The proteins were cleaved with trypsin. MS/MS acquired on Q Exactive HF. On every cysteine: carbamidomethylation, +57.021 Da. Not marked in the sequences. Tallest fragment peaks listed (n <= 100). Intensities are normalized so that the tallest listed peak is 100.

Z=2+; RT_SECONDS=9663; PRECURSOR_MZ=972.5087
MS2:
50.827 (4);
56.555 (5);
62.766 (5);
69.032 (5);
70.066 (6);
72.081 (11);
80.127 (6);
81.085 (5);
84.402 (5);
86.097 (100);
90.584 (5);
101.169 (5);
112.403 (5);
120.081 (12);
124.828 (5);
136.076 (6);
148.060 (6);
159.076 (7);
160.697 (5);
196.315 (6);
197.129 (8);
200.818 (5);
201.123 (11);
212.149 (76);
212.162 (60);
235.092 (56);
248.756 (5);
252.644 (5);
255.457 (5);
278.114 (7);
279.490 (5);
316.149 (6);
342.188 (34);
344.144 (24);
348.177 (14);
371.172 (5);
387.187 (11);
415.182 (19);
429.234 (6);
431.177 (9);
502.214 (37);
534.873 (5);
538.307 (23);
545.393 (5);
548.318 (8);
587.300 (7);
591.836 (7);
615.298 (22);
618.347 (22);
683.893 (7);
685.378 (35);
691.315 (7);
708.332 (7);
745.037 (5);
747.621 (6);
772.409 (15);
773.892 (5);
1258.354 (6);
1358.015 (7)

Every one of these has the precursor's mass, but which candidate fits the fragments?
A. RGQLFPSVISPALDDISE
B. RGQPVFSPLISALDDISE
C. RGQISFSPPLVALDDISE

RGQPVFSPLISALDDISE, option B. Ion types: b and y; matched: 7 for A, 11 for B and 7 for C.

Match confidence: 99%
Fragment matches: y_1 +E = 148.060, y_2 +S = 235.092, y_3 +I = 348.177, y_6 +LDD = 691.315, b_3 +RGQ = 342.188, b_5 +PV = 538.307, b_6 +F = 685.378, b_7 +S = 772.409, b_10^2 +PLI = 548.318, b_11^2 +S = 591.836, b_13^2 +AL = 683.893, b_12-H2O^2 = 618.347, int SA = 159.076, int PV = 197.129, int IS = 201.123, int DIS = 316.149, int LDD = 344.144, int SALD = 387.187, int ALDD = 415.182, int DDIS = 431.177, imm P = 70.066, imm V = 72.081, imm L/I = 86.097, imm F = 120.081